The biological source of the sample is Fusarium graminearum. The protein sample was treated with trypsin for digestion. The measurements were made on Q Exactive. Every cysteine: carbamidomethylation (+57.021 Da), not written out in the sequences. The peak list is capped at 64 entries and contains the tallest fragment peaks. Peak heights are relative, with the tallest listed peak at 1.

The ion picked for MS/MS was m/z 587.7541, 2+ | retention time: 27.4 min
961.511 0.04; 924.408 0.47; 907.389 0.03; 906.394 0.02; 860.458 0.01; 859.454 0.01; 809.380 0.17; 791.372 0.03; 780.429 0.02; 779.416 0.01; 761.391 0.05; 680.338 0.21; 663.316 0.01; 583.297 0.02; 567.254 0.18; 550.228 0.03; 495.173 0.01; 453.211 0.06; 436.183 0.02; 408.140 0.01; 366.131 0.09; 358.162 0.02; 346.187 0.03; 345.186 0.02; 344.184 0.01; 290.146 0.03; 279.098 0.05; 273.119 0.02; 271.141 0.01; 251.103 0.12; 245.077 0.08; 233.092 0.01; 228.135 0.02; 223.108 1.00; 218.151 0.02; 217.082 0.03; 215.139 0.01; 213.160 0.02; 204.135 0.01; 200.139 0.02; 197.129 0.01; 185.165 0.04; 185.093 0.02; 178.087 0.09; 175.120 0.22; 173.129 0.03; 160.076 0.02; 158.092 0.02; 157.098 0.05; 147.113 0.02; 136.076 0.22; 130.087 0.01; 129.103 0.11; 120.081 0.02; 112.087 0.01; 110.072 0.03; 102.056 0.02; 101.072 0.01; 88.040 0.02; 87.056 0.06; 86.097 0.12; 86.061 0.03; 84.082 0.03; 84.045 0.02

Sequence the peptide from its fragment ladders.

Precursor neutral mass is 1173.494 Da (m/z 587.7541, charge state 2+).

The y ladder begins at 19.018 (water plus a proton) and is read from the C-terminus:
y1 175.120: +156.102 = R
y2 290.146: +115.026 = D
y3 453.211: +163.065 = Y
y4 567.254: +114.043 = N
y5 680.338: +113.084 = L/I
y6 809.380: +129.042 = E
y7 924.408: +115.028 = D
From the last y ion to the intact peptide (MH+): 250.09 = maybe S + Y; order not shown

We read the b series from the N-terminus, starting from a proton (1.007):
b2 251.103: +250.096 = maybe S + Y; order not shown
b3 366.131: +115.028 = D
b4 495.173: +129.042 = E

That gives {250.096}DELNYDR; these steps do not settle the rest. L is written for L/I.

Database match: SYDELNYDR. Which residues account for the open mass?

250.096: SY, 250.095 by calculation
Its calculated mass is 1173.494 Da, and the precursor gives 1173.494.

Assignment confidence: 99%
Interpreted peaks: 175.120 [y1 +R], 290.146 [y2 +D], 453.211 [y3 +Y], 567.254 [y4 +N], 680.338 [y5 +L], 809.380 [y6 +E], 924.408 [y7 +D], 251.103 [b2 +SY], 366.131 [b3 +D], 495.173 [b4 +E], 158.092 [y1-NH3], 273.119 [y2-NH3], 436.183 [y3-NH3], 550.228 [y4-NH3], 663.316 [y5-NH3], 791.372 [y6-H2O], 906.394 [y7-H2O], 907.389 [y7-NH3], 233.092 [b2-H2O], 223.108 [a2], 200.139 [int LN-CO], 217.082 [int DE-CO], 228.135 [int LN], 245.077 [int DE], 279.098 [int YD], 358.162 [int DEL], 408.140 [int YDE], 84.045 [imm. E-H2O], 86.097 [imm. L/I], 87.056 [imm. N], 88.040 [imm. D], 102.056 [imm. E], 112.087 [imm. R-NH3], 136.076 [imm. Y]